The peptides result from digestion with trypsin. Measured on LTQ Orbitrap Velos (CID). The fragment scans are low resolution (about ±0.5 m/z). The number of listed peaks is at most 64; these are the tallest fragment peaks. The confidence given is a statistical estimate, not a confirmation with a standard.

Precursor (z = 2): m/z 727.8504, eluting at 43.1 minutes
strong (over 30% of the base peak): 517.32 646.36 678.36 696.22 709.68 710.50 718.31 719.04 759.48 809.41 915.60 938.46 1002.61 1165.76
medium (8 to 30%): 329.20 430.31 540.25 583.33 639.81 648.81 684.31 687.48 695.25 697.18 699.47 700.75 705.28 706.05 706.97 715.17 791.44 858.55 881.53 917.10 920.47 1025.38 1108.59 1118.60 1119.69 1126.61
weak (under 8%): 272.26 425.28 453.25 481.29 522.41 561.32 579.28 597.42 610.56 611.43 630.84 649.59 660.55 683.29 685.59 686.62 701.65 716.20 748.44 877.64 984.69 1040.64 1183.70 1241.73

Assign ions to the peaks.
272.26 [y2 +PR], 329.20 [y3 +G], 430.31 [y4 +T], 517.32 [y5 +S], 646.36 [y6 +E], 759.48 [y7 +I], 858.55 [y8 +V], 915.60 [y9 +G], 1002.61 [y10 +S], 1165.76 [y11 +Y], 583.33 [y11^2], 648.81 [y12^2 +M], 684.31 [y13^2 +A], 453.25 [b4], 540.25 [b5 +S], 597.42 [b6 +G], 696.22 [b7 +V], 809.41 [b8 +I], 938.46 [b9 +E], 1025.38 [b10 +S], 1126.61 [b11 +T], 1183.70 [b12 +G], 984.69 [y10-18], 579.28 [b6-18], 678.36 [b7-18], 791.44 [b8-18], 920.47 [b9-18], 1108.59 [b11-18], 425.28 [a4], 719.04 [precursor-18^2], 697.18 [b7 iso1]

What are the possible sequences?
SAMYSGVIESTGPR, 99%

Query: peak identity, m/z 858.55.
m/z 858.55 is y8: the last 8 residues (VIESTGPR), charge 1+.

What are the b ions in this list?
b4, b5, b6, b7, b8, b9, b10, b11 and b12.

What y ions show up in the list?
y2, y3, y4, y5, y6, y7, y8, y9, y10, y11, y12 and y13.